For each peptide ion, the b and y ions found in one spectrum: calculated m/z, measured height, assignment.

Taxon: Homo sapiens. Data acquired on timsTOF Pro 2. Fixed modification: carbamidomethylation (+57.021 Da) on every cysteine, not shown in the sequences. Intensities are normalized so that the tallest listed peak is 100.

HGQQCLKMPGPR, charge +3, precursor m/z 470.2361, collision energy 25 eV
195.088 | 85 [b2]
226.106 | 79 [b4++]
272.172 | 45 [y2]
306.121 | 49 [b5++]
323.146 | 57 [b3]
451.205 | 100 [b4]
492.231 | 82 [b8++]
543.781 | 62 [y9++]
557.286 | 54 [y5]
607.810 | 66 [y10++]
685.381 | 26 [y6]
958.496 | 54 [y8]
983.455 | 37 [b8]

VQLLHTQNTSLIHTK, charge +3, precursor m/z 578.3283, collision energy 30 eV
228.134 | 16 [b2]
248.160 | 11 [y2]
341.218 | 4 [b3]
346.708 | 4 [b6++]
349.713 | 7 [y6++]
385.219 | 18 [y3]
400.237 | 5 [y7++]
410.737 | 7 [b7++]
454.302 | 3 [b4]
457.259 | 4 [y8++]
467.759 | 5 [b8++]
498.303 | 10 [y4]
518.283 | 13 [b9++]
521.288 | 5 [y9++]
561.799 | 11 [b10++]
571.812 | 4 [y10++]
591.361 | 5 [b5]
611.388 | 23 [y5]
640.341 | 39 [y11++]
674.883 | 6 [b12++]
692.409 | 2 [b6]
696.883 | 30 [y12++]
698.420 | 27 [y6]
743.412 | 4 [b13++]
753.425 | 100 [y13++]
793.936 | 5 [b14++]
799.467 | 14 [y7]
817.455 | 33 [y14++]
820.468 | 6 [b7]
913.510 | 14 [y8]
934.510 | 3 [b8]
1035.558 | 4 [b9]
1041.569 | 3 [y9]
1122.590 | 2 [b10]
1142.616 | 7 [y10]
1235.674 | 2 [b11]
1279.675 | 3 [y11]
1348.758 | 1 [b12]
1392.759 | 1 [y12]

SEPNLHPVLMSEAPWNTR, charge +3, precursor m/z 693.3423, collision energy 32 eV
276.167 | 7 [y2]
337.174 | 41 [y5++]
428.178 | 37 [b4]
437.725 | 52 [b8++]
494.267 | 33 [b9++]
576.289 | 7 [y4]
673.342 | 91 [y5]
678.321 | 48 [b6]
700.853 | 49 [y12++]
703.343 | 51 [b13++]
744.379 | 100 [y6]
873.421 | 22 [y7]
874.442 | 32 [b8]
882.946 | 16 [y15++]
931.473 | 70 [y16++]
960.453 | 45 [y8]
987.526 | 65 [b9]
1091.494 | 43 [y9]
1118.566 | 7 [b10]